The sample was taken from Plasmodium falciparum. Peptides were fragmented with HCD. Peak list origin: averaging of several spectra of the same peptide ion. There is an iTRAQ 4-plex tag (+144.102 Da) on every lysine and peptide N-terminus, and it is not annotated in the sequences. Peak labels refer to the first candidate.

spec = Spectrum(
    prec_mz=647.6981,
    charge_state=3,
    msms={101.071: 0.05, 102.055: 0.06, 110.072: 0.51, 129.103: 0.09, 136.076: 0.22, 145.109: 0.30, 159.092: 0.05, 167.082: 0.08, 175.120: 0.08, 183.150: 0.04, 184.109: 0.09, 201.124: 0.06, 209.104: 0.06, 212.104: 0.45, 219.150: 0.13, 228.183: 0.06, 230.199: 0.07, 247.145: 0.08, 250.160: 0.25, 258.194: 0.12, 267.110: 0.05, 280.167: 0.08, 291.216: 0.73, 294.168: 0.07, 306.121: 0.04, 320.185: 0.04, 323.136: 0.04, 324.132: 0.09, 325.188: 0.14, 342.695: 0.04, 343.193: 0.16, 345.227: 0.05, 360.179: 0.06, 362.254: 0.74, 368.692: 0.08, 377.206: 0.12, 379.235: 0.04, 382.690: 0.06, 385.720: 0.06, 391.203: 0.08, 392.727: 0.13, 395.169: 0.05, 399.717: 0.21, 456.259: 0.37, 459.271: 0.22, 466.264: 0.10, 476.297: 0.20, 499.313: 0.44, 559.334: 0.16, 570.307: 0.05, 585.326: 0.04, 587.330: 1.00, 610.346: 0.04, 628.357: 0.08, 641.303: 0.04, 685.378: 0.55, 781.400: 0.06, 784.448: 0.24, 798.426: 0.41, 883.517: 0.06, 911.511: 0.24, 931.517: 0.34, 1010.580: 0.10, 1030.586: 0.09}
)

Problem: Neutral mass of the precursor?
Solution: 1940.072 Da, obtained as 3 × (m/z − 1.00728).

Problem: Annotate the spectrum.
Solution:
| m/z | ion |
|---|---|
| 291.216 | y1+ |
| 362.254 | y2+ |
| 499.313 | y3+ |
| 250.160 | y3++ |
| 628.357 | y4+ |
| 685.378 | y5+ |
| 343.193 | y5++ |
| 784.448 | y6+ |
| 392.727 | y6++ |
| 931.517 | y7+ |
| 466.264 | y7++ |
| 1030.586 | y8+ |
| 258.194 | b1+ |
| 345.227 | b2+ |
| 459.271 | b3+ |
| 587.330 | b4+ |
| 798.426 | b6+ |
| 911.511 | b7+ |
| 1010.580 | b8+ |
| 610.346 | y4-H2O+ |
| 570.307 | b4-NH3+ |
| 781.400 | b6-NH3+ |
| 230.199 | a1+ |
| 559.334 | a4+ |
| 883.517 | a7+ |
| 184.109 | PN-CO internal |
| 209.104 | HA internal |
| 212.104 | PN internal |
| 219.150 | VF-CO internal |
| 247.145 | VF internal |
| 267.110 | EH internal |
| 306.121 | GEH-H2O internal |
| 324.132 | GEH internal |
| 325.188 | PNL internal |
| 395.169 | GEHA internal |
| 101.071 | Q immonium |
| 102.055 | E immonium |
| 110.072 | H immonium |
| 145.109 | cleaved tag |

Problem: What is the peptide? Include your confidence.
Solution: LSNQPNLVFVGEHAK
Assignment confidence: very high